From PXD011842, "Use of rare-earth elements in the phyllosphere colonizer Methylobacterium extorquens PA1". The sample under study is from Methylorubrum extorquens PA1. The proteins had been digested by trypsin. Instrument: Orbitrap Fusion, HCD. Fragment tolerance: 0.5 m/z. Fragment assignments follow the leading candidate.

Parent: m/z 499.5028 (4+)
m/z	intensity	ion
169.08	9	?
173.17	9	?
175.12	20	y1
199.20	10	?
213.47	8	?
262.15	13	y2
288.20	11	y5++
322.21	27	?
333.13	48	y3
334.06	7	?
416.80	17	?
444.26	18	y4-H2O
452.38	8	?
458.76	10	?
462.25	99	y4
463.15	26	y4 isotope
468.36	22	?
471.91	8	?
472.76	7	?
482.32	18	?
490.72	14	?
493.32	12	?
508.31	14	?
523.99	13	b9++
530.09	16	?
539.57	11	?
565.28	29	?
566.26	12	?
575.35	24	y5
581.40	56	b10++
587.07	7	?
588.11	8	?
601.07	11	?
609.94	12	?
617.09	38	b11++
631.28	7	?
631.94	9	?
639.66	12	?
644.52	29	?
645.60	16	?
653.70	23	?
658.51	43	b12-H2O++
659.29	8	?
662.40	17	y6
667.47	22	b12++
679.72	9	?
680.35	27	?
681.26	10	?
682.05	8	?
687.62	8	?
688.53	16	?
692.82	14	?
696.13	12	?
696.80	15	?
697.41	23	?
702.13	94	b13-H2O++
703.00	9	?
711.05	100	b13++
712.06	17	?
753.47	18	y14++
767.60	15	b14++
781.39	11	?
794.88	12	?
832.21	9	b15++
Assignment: DFRAEALRSDATSIEASR (prob. 0.99)
Molecular formula: C82H135N27O31
Calculated mass: 1993.9817 Da
Mass error: +0.2 ppm
Matched intensity: 53%
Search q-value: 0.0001
Protein match: DUF4142 domain-containing protein (TK0001_0432, A0A2N9AI62)
Location: 45-62
Species: Methylorubrum extorquens
Neutral mass: 1993.982 Da
Residues whose order the peaks leave open: D1-A4, E5-S9